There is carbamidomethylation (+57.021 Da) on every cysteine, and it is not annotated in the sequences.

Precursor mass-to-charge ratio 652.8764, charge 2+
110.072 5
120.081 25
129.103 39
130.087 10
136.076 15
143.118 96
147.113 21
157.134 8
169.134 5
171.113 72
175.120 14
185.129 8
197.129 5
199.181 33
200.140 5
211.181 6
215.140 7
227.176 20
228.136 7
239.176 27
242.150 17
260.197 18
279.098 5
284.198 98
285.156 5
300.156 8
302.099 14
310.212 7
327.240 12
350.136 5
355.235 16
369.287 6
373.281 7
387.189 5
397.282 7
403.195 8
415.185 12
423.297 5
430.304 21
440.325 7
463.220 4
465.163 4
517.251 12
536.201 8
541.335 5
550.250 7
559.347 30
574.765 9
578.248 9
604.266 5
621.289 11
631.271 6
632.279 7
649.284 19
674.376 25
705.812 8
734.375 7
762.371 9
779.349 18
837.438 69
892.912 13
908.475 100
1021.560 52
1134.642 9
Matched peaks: [(147.11, "y1 +K"), (260.20, "y2 +I"), (373.28, "y3 +L"), (430.30, "y4 +G"), (559.35, "y5 +E"), (674.38, "y6 +D"), (837.44, "y7 +Y"), (908.48, "y8 +A"), (1021.56, "y9 +L"), (1134.64, "y10 +L"), (171.11, "b2 +GL"), (284.20, "b3 +L"), (397.28, "b4 +L"), (129.10, "y1-H2O"), (130.09, "y1-NH3"), (541.34, "y5-H2O"), (143.12, "a2"), (369.29, "a4"), (157.13, "int. LA-CO"), (185.13, "int. LA"), (199.18, "int. LL-CO"), (227.18, "int. LL"), (279.10, "int. YD"), (300.16, "int. EGL"), (302.10, "int. DEG"), (350.14, "int. AYD"), (415.19, "int. DEGL"), (463.22, "int. LAYD"), (465.16, "int. YDEG"), (136.08, "immonium Y")]
Possible identities:
  GLLLAYDEGLIK, firm
Mods: none; Formula: C61H101N13O18; Monoisotopic mass: 1303.7388 Da; Bond coverage: 10 of 11; Observed mass: 1303.738 Da; Order not fixed by the main ion series: G1-L2

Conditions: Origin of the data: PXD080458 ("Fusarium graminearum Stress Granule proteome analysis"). Organism: Fusarium graminearum. Experimental condition: extract: stress granule-enriched fraction. Protein digestion was performed with trypsin. MS used: Q Exactive.